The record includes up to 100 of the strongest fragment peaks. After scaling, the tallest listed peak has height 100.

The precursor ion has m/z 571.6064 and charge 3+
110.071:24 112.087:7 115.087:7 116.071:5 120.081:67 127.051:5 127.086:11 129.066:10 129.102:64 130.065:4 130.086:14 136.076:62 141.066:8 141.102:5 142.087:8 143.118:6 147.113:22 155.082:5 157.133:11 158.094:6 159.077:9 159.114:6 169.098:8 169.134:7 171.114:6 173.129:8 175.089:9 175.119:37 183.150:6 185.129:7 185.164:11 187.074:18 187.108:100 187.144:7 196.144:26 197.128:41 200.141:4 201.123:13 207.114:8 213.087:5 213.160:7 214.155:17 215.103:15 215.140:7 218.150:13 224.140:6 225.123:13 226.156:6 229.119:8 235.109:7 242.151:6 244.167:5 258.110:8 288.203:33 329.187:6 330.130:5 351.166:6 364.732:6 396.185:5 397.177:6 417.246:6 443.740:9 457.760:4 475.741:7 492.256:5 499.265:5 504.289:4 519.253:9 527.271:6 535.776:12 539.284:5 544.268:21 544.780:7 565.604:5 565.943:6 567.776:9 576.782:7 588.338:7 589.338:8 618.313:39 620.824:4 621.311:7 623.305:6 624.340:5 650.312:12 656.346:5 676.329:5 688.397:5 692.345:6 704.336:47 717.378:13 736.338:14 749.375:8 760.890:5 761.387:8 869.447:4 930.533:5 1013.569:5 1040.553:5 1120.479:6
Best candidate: QLGDFW(ox)TRM(ox)EELR
Probability: 0.90
Theoretical neutral mass: 1711.7988 Da | Precursor error: -0.8 ppm | Cleavages seen: 7 of 12 | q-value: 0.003 | From protein: Laminin subunit beta-3 (LAMB3, Q13751) | Residues the ladder does not order: Q1-L2, G3-D4, T7-E10
Annotated peaks: 112.087 -> imm. R-NH3 | 120.081 -> imm. F | 158.094 -> y(1)-NH3 | 175.119 -> y(1) | 214.155 -> a(2) | 224.140 -> b(2)-H2O | 225.123 -> b(2)-NH3 | 242.151 -> b(2) | 288.203 -> y(2) | 396.185 -> b(4)-H2O | 397.177 -> b(4)-NH3 | 417.246 -> y(3) | 443.740 -> y(7)-CH4SO^2 | 475.741 -> y(7)^2 | 544.780 -> y(8)-CH4SO^2 | 565.604 -> prec-H2O^3 | 565.943 -> prec-H2O^3 iso1 | 567.776 -> y(8)-H2O^2 | 576.782 -> y(8)^2 | 618.313 -> y(9)-CH4SO^2 | 650.312 -> y(9)^2 | 704.336 -> y(11)-CH4SO^2 | 736.338 -> y(11)^2

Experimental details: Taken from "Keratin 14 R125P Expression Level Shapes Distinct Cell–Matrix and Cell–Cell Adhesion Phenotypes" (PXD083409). The origin of the sample is Homo sapiens. Recorded for this sample: material: integrin adhesion complexes from keratinocytes; time: 72 h culture; extract: DTBP-crosslinked integrin adhesion complex isolation, in-gel trypsin digestion. Proteolysis was carried out with trypsin. The spectra were recorded on Q Exactive HF.